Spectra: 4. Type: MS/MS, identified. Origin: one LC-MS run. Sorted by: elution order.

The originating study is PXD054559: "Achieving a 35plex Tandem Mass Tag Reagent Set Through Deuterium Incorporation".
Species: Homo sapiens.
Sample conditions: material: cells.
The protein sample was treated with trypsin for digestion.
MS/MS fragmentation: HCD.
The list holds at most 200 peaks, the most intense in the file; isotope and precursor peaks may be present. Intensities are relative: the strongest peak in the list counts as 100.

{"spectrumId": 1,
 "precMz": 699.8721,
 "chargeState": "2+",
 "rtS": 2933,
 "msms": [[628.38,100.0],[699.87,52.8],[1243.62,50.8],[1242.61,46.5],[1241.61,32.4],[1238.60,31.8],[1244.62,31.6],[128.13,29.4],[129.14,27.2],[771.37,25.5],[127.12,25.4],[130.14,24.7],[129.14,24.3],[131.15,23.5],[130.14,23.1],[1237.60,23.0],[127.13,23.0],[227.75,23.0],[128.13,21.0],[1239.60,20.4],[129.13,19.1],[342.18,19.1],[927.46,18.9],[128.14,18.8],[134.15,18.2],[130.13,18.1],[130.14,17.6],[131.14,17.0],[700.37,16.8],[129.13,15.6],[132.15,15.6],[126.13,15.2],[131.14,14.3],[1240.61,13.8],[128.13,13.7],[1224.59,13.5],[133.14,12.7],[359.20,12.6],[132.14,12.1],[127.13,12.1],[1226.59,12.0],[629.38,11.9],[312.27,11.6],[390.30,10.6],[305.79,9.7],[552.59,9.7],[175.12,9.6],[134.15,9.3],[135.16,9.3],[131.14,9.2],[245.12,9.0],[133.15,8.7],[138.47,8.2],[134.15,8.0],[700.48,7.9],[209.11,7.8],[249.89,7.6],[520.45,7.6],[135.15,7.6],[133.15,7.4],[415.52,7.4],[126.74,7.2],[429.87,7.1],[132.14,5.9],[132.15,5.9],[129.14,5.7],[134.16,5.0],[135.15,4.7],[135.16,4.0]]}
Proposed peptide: [TMTpro]-GMYDVGLPSR [fairly confident, 90%]
Explained intensity: 67% | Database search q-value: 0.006 | Residues the ladder does not order: G1-D4, V5-G6, P8-S9
Matched peaks: [(126.13, "reporter ion"), (127.12, "reporter ion"), (127.13, "reporter ion"), (127.13, "reporter ion"), (128.13, "reporter ion"), (128.13, "reporter ion"), (128.13, "reporter ion"), (128.14, "reporter ion"), (129.13, "reporter ion"), (129.13, "reporter ion"), (129.14, "reporter ion"), (129.14, "reporter ion"), (129.14, "reporter ion"), (130.13, "reporter ion"), (130.14, "reporter ion"), (130.14, "reporter ion"), (130.14, "reporter ion"), (131.14, "reporter ion"), (131.14, "reporter ion"), (131.14, "reporter ion"), (131.15, "reporter ion"), (132.14, "reporter ion"), (132.14, "reporter ion"), (132.15, "reporter ion"), (132.15, "reporter ion"), (133.14, "reporter ion"), (133.15, "reporter ion"), (133.15, "reporter ion"), (134.15, "reporter ion"), (134.15, "reporter ion"), (134.15, "reporter ion"), (134.16, "reporter ion"), (135.15, "reporter ion"), (135.15, "reporter ion"), (135.16, "reporter ion"), (135.16, "reporter ion"), (175.12, "y1"), (245.12, "y2-NH3"), (342.18, "y3-NH3"), (359.20, "y3"), (628.38, "y6"), (629.38, "y6+i"), (699.87, "precursor^2"), (700.37, "precursor^2+i"), (771.37, "b4"), (927.46, "b6")]

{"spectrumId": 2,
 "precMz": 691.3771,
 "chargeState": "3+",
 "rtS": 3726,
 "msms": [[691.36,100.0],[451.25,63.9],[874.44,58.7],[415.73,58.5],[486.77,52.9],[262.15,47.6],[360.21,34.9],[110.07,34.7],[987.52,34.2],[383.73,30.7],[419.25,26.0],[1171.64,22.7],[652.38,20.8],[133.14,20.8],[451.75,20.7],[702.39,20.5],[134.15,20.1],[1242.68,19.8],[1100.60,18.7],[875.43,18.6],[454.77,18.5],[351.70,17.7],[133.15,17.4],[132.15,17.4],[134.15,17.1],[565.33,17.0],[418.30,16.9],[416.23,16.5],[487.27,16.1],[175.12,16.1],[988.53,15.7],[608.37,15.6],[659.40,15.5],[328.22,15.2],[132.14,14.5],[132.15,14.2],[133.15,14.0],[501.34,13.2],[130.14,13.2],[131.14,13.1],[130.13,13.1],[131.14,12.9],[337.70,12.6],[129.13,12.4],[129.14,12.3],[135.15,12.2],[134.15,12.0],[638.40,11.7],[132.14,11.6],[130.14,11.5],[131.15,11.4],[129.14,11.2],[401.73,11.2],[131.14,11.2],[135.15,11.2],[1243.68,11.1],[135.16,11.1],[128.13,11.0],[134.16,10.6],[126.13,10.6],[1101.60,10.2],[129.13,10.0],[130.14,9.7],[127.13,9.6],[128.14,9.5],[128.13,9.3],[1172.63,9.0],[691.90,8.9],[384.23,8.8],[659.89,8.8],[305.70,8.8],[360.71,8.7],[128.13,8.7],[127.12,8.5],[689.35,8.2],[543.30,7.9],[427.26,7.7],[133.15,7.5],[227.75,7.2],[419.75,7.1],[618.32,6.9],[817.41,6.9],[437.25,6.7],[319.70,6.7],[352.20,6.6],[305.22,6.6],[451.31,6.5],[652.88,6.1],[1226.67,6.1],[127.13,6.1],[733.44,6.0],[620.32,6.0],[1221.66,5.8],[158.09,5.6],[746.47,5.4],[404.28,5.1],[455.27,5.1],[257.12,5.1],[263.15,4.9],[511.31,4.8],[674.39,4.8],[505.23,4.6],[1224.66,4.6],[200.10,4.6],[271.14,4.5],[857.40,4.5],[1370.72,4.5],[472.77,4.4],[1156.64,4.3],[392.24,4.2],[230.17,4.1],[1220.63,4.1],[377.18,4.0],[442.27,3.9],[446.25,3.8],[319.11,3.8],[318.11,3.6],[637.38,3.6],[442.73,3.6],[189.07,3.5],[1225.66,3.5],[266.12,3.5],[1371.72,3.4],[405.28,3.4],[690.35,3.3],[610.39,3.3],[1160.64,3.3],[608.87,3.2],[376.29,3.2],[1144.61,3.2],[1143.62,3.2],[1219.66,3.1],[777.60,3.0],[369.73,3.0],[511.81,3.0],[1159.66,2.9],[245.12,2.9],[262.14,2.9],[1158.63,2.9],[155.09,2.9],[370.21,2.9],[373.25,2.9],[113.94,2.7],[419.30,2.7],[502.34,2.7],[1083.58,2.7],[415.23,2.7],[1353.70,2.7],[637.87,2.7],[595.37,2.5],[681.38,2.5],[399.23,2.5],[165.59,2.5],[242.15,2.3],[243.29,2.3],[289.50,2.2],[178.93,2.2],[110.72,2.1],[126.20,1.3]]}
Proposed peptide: [TMTpro]-LM[Oxidation]HQAALLGQALQDSR [confident, 99%]
Explained intensity: 68% | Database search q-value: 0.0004 | Residues the ladder does not order: none
Matched peaks: [(110.07, "imm(H)"), (126.13, "reporter ion"), (127.12, "reporter ion"), (127.13, "reporter ion"), (127.13, "reporter ion"), (128.13, "reporter ion"), (128.13, "reporter ion"), (128.13, "reporter ion"), (128.14, "reporter ion"), (129.13, "reporter ion"), (129.13, "reporter ion"), (129.14, "reporter ion"), (129.14, "reporter ion"), (130.13, "reporter ion"), (130.14, "reporter ion"), (130.14, "reporter ion"), (130.14, "reporter ion"), (131.14, "reporter ion"), (131.14, "reporter ion"), (131.14, "reporter ion"), (131.15, "reporter ion"), (132.14, "reporter ion"), (132.14, "reporter ion"), (132.15, "reporter ion"), (132.15, "reporter ion"), (133.14, "reporter ion"), (133.15, "reporter ion"), (133.15, "reporter ion"), (133.15, "reporter ion"), (134.15, "reporter ion"), (134.15, "reporter ion"), (134.15, "reporter ion"), (134.16, "reporter ion"), (135.15, "reporter ion"), (135.15, "reporter ion"), (135.16, "reporter ion"), (158.09, "y1-NH3"), (175.12, "y1"), (200.10, "QA internal"), (242.15, "LQ internal"), (245.12, "y2-NH3"), (257.12, "GQA internal"), (262.15, "y2"), (263.15, "y2+i"), (266.12, "HQ internal"), (271.14, "QAA internal"), (305.22, "whole tag"), (351.70, "b3^2"), (352.20, "b3^2+i"), (370.21, "LGQA internal"), (377.18, "y3"), (415.73, "b4^2"), (416.23, "b4^2+i"), (418.30, "b1"), (419.30, "b1+i"), (442.73, "b5-NH3^2"), (451.25, "b5^2"), (451.75, "b5^2+i"), (486.77, "b6^2"), (487.27, "b6^2+i"), (501.34, "b2-CH4SO"), (502.34, "b2-CH4SO+i"), (505.23, "y4"), (543.30, "b7^2"), (565.33, "b2"), (618.32, "y5"), (638.40, "b3-CH4SO"), (674.39, "a3"), (689.35, "y6"), (690.35, "y6+i"), (702.39, "b3"), (817.41, "y7"), (857.40, "y8-NH3"), (874.44, "y8"), (875.43, "y8+i"), (987.52, "y9"), (988.53, "y9+i"), (1083.58, "y10-NH3"), (1100.60, "y10"), (1101.60, "y10+i"), (1171.64, "y11"), (1224.66, "y12-H2O"), (1225.66, "y12-H2O+i"), (1242.68, "y12"), (1243.68, "y12+i"), (1353.70, "y13-NH3"), (1370.72, "y13"), (1371.72, "y13+i")]

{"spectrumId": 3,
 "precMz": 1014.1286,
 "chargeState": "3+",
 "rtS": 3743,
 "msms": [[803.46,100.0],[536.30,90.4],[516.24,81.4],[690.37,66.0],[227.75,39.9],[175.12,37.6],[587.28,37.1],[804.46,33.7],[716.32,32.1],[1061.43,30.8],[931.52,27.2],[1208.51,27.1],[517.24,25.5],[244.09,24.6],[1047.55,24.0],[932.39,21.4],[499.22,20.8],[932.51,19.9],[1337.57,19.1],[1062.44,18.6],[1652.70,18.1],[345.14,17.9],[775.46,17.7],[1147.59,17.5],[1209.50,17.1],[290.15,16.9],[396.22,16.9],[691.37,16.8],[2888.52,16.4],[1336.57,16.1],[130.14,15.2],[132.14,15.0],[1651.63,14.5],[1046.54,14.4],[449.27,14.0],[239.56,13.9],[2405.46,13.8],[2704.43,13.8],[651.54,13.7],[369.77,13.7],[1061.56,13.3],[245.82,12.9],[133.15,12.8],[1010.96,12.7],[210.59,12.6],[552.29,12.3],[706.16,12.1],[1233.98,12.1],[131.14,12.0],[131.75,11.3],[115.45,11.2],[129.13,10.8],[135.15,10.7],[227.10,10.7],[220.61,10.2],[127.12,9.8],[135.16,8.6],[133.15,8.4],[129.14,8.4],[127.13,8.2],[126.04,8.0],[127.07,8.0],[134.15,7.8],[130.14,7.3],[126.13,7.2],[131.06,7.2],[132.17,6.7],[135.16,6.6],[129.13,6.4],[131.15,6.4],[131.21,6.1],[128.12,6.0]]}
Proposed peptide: [TMTpro]-GSSPGIQDTLEAEDGAFETDEAPEDR [confident, 99%]
Explained intensity: 70% | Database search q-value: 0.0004 | Residues the ladder does not order: G1-S3, P4-G5, L10-D14, G15-A16, T19-D20, P23-E24
Matched peaks: [(126.13, "reporter ion"), (127.12, "reporter ion"), (127.13, "reporter ion"), (129.13, "reporter ion"), (129.13, "reporter ion"), (129.14, "reporter ion"), (130.14, "reporter ion"), (130.14, "reporter ion"), (131.14, "reporter ion"), (131.15, "reporter ion"), (132.14, "reporter ion"), (133.15, "reporter ion"), (133.15, "reporter ion"), (134.15, "reporter ion"), (135.15, "reporter ion"), (135.16, "reporter ion"), (135.16, "reporter ion"), (175.12, "y1"), (227.10, "PE internal"), (244.09, "QD internal"), (290.15, "y2"), (396.22, "PGIQ internal"), (499.22, "y4-NH3"), (516.24, "y4"), (517.24, "y4+i"), (536.30, "b3"), (587.28, "y5"), (690.37, "b5"), (691.37, "b5+i"), (716.32, "y6"), (775.46, "a6"), (803.46, "b6"), (804.46, "b6+i"), (931.52, "b7"), (932.39, "y8"), (1046.54, "b8"), (1061.43, "y9"), (1062.44, "y9+i"), (1147.59, "b9"), (1208.51, "y10"), (1336.57, "y12"), (1337.57, "y12+i")]

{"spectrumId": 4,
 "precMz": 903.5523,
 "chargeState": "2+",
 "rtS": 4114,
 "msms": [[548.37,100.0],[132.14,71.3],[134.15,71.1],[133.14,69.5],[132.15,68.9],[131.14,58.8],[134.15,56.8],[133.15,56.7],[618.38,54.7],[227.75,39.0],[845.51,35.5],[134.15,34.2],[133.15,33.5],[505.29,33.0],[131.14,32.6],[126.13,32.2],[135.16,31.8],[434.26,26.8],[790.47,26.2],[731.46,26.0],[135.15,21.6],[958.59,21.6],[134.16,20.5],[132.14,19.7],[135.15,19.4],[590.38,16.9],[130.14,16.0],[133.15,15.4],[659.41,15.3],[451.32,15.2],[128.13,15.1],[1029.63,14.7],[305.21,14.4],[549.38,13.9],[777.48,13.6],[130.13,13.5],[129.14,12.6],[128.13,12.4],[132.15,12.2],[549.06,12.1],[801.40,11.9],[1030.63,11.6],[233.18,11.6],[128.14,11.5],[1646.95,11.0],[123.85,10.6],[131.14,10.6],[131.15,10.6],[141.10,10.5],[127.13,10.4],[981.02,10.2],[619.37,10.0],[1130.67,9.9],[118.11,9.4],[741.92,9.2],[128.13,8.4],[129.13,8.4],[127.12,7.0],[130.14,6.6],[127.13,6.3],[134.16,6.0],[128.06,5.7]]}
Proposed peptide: [TMTpro]-EAIINLATQPK[TMTpro] [confident, 99%]
Explained intensity: 88% | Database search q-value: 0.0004 | Residues the ladder does not order: none
Matched peaks: [(126.13, "reporter ion"), (127.12, "reporter ion"), (127.13, "reporter ion"), (127.13, "reporter ion"), (128.13, "reporter ion"), (128.13, "reporter ion"), (128.13, "reporter ion"), (128.14, "reporter ion"), (129.13, "reporter ion"), (129.14, "reporter ion"), (130.13, "reporter ion"), (130.14, "reporter ion"), (130.14, "reporter ion"), (131.14, "reporter ion"), (131.14, "reporter ion"), (131.14, "reporter ion"), (131.15, "reporter ion"), (132.14, "reporter ion"), (132.14, "reporter ion"), (132.15, "reporter ion"), (132.15, "reporter ion"), (133.14, "reporter ion"), (133.15, "reporter ion"), (133.15, "reporter ion"), (133.15, "reporter ion"), (134.15, "reporter ion"), (134.15, "reporter ion"), (134.15, "reporter ion"), (134.16, "reporter ion"), (134.16, "reporter ion"), (135.15, "reporter ion"), (135.15, "reporter ion"), (135.16, "reporter ion"), (305.21, "whole tag"), (434.26, "b1"), (451.32, "y1"), (505.29, "b2"), (548.37, "y2"), (549.38, "y2+i"), (590.38, "a3"), (618.38, "b3"), (659.41, "y3-NH3"), (731.46, "b4"), (777.48, "y4"), (845.51, "b5"), (958.59, "b6"), (1029.63, "b7"), (1030.63, "b7+i"), (1130.67, "b8")]